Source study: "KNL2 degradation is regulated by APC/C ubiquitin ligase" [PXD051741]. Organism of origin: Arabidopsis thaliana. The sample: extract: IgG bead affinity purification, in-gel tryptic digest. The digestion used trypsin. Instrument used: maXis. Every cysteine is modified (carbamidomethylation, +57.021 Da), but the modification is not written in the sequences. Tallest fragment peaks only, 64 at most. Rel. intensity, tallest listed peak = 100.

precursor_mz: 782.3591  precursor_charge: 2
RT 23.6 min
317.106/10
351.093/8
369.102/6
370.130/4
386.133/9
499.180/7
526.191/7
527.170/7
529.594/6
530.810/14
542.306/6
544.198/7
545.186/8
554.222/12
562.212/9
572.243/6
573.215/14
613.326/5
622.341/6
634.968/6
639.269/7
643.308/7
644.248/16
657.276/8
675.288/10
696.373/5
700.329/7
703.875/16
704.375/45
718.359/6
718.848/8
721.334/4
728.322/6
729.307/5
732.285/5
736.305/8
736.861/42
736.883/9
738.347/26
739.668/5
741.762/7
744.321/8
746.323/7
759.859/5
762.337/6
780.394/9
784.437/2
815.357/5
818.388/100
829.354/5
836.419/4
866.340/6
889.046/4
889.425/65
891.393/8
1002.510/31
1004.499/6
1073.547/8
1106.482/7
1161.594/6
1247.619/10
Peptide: NDSSSAIAPGSTDDVK (90%)
Theoretical neutral mass: 1562.7060 Da; Share of listed intensity explained: 44%; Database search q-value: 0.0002; Order not fixed by the main ion series: N1-S3, G10-K16
Annotated peaks:
317.106/10 <b(3)>
351.093/8 <unassigned>
369.102/6 <unassigned>
370.130/4 <unassigned>
386.133/9 <b(4)-H2O>
499.180/7 <unassigned>
526.191/7 <unassigned>
527.170/7 <unassigned>
529.594/6 <unassigned>
530.810/14 <unassigned>
542.306/6 <unassigned>
544.198/7 <b(6)-H2O>
545.186/8 <b(6)-NH3>
554.222/12 <unassigned>
562.212/9 <b(6)>
572.243/6 <unassigned>
573.215/14 <internal PGSTDD>
613.326/5 <unassigned>
622.341/6 <unassigned>
634.968/6 <unassigned>
639.269/7 <unassigned>
643.308/7 <unassigned>
644.248/16 <unassigned>
657.276/8 <b(7)-H2O>
675.288/10 <b(7)>
696.373/5 <unassigned>
700.329/7 <unassigned>
703.875/16 <unassigned>
704.375/45 <unassigned>
718.359/6 <unassigned>
718.848/8 <unassigned>
721.334/4 <y(7)>
728.322/6 <b(8)-H2O>
729.307/5 <b(8)-NH3>
732.285/5 <unassigned>
736.305/8 <unassigned>
736.861/42 <unassigned>
736.883/9 <unassigned>
738.347/26 <unassigned>
739.668/5 <unassigned>
741.762/7 <unassigned>
744.321/8 <unassigned>
746.323/7 <b(8)>
759.859/5 <unassigned>
762.337/6 <unassigned>
780.394/9 <unassigned>
784.437/2 <unassigned>
815.357/5 <unassigned>
818.388/100 <y(8)>
829.354/5 <unassigned>
836.419/4 <unassigned>
866.340/6 <unassigned>
889.046/4 <unassigned>
889.425/65 <y(9)>
891.393/8 <unassigned>
1002.510/31 <y(10)>
1004.499/6 <unassigned>
1073.547/8 <y(11)>
1106.482/7 <unassigned>
1161.594/6 <unassigned>
1247.619/10 <y(13)>